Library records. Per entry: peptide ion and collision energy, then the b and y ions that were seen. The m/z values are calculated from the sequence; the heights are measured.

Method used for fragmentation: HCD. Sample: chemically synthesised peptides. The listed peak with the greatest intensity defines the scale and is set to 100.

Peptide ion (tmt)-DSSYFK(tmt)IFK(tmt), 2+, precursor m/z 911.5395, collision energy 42
345.197,100 b1
376.276,93 y1
432.229,39 b2
497.347,7 y4^2
519.261,85 b3
523.344,96 y2
570.881,7 y5^2
593.829,29 b6^2
636.428,45 y3
650.371,11 b7^2
652.413,7 y6^2
682.325,75 b4
695.929,5 y7^2
739.445,17 y8^2
829.393,58 b5
993.686,22 y4
1140.755,10 y5
1186.651,56 b6
1299.735,13 b7
1303.818,6 y6
1446.803,5 b8
1477.882,4 y8

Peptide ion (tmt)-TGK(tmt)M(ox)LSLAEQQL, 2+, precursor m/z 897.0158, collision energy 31
132.102,3 y1
260.160,20 y2
331.218,12 b1
388.219,9 y3
517.262,3 y4
546.828,23 b6^2
588.299,3 y5
603.370,35 b7^2
638.889,47 b8^2
701.383,2 y6
703.410,83 b9^2
745.497,8 b3
767.439,100 b10^2
788.415,2 y7
831.468,93 b11^2
892.533,3 b4
1005.617,6 b5
1092.649,7 b6
1205.733,8 b7
1276.770,10 b8
1405.812,13 b9
1462.814,1 y11
1533.871,5 b10

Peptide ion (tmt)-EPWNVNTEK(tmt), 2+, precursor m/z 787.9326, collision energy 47
359.213,100 b1
376.276,47 y1
456.266,21 b2
505.318,18 y2
606.366,15 y3
642.345,9 b3
720.409,15 y4
756.388,17 b4
819.477,6 y5
855.456,3 b5
933.520,4 y6
969.499,2 b6

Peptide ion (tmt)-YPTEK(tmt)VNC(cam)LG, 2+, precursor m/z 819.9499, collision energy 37
349.154,2 y3
393.234,100 b1
490.286,4 b2
539.321,22 b5^2
588.855,12 b6^2
591.334,6 b3
623.837,4 y9^2
645.877,25 b7^2
720.377,15 b4
725.892,19 b8^2
782.434,7 b9^2
919.523,20 y6
1048.566,6 y7
1077.635,3 b5
1149.614,6 y8
1176.703,1 b6
1246.666,66 y9
1290.746,1 b7

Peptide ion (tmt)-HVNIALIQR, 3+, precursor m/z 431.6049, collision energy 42
175.119,28 y1
184.118,10 b1^2
233.652,4 b2^2
290.674,44 b3^2
303.178,11 y2
347.216,2 b4^2
367.229,100 b1
416.262,17 y3
466.298,29 b2
529.346,23 y4
580.340,29 b3
600.383,23 y5
693.424,3 b4
713.467,4 y6
827.510,2 y7

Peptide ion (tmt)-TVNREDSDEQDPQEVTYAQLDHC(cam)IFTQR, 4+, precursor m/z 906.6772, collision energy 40
175.119,8 y1
303.178,2 y2
331.218,3 b1
350.719,2 b4^2
404.225,4 y3
430.286,2 b2
472.754,11 b6^2
481.237,3 y7^2
516.270,2 b7^2
538.751,1 y8^2
544.329,2 b3
551.294,7 y4
573.783,23 b8^2
638.304,10 b9^2
664.378,6 y5
694.841,1 y11^2
702.334,11 b10^2
759.847,100 b11^2
776.372,1 y12^2
808.373,5 b12^2
824.408,14 y6
872.403,12 b13^2
936.924,16 b14^2
944.500,5 b6
961.467,26 y7
986.458,3 b15^2
1036.982,2 b16^2
1076.494,12 y8
1146.559,4 b8
1189.578,7 y9
1275.601,3 b9
1317.637,5 y10
1388.674,5 y11
1403.660,2 b10
1518.687,7 b11
1551.737,2 y12
1652.785,2 y13

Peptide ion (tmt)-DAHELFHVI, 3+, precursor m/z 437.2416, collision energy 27
132.102,8 y1
231.170,15 y2
277.150,29 b3^2
341.672,32 b4^2
345.197,23 b1
368.229,4 y3
398.214,54 b5^2
416.234,27 b2
447.745,2 y7^2
471.748,43 b6^2
483.264,8 y8^2
515.298,5 y4
540.277,100 b7^2
553.293,12 b3
589.811,8 b8^2
628.382,5 y5
682.336,7 b4
757.424,8 y6
795.420,12 b5
942.488,34 b6

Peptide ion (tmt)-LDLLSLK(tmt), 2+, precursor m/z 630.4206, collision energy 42
343.254,20 b1
376.276,41 y1
458.281,100 b2
489.360,18 y2
571.365,40 b3
576.392,38 y3
684.449,26 b4
689.476,16 y4
771.481,20 b5
802.560,19 y5
884.565,4 b6
917.587,12 y6

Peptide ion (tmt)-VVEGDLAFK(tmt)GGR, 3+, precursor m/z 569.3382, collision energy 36
175.119,10 y1
232.140,1 y2
289.162,4 y3
323.714,2 y4^2
329.239,17 b1
397.248,4 y5^2
428.307,8 b2
432.766,4 y6^2
489.308,100 y7^2
546.822,2 y8^2
557.350,8 b3
575.333,11 y9^2
614.371,3 b4
639.854,6 y10^2
646.420,1 y4
689.388,18 y11^2
709.426,5 b9^2
729.398,43 b5
737.937,2 b10^2
766.448,7 b11^2
793.488,2 y5
842.482,5 b6
864.525,2 y6
913.519,4 b7
977.609,1 y7
1149.658,2 y9
1278.700,2 y10
1377.769,2 y11

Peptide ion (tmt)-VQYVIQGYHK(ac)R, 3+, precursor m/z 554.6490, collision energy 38
175.119,17 y1
241.645,15 y3^2
323.177,4 y4^2
329.239,18 b1
345.224,16 y2
351.688,6 y5^2
415.717,2 y6^2
457.297,99 b2
472.259,2 y7^2
482.283,20 y3
620.361,100 b3
645.347,9 y4
702.368,44 y5
719.429,50 b4
830.427,29 y6
832.513,8 b5
943.511,15 y7
960.572,1 b6
1017.593,2 b7
1042.579,1 y8

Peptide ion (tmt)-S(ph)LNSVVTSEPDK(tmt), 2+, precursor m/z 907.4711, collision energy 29
376.276,100 y1
397.169,20 b1
491.303,2 y2
510.253,2 b2
588.355,95 y3
624.296,13 b3
711.328,3 b4
717.398,11 y4
804.430,22 y5
810.396,3 b5
905.478,41 y6
909.464,19 b6
1004.546,30 y7
1010.512,1 b7
1103.615,9 y8
1190.647,9 y9
1226.587,7 b9
1304.690,7 y10
1417.774,7 y11
1438.666,7 b11

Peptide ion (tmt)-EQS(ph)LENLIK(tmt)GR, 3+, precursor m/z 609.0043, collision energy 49
175.119,85 y1
232.140,32 y2
295.203,6 y3^2
351.745,12 y4^2
359.213,100 b1
408.287,11 y5^2
465.308,17 y6^2
487.271,62 b2
529.830,6 y7^2
586.372,5 y8^2
589.398,15 y3
702.482,15 y4
815.566,5 y5
929.609,10 y6
1058.652,8 y7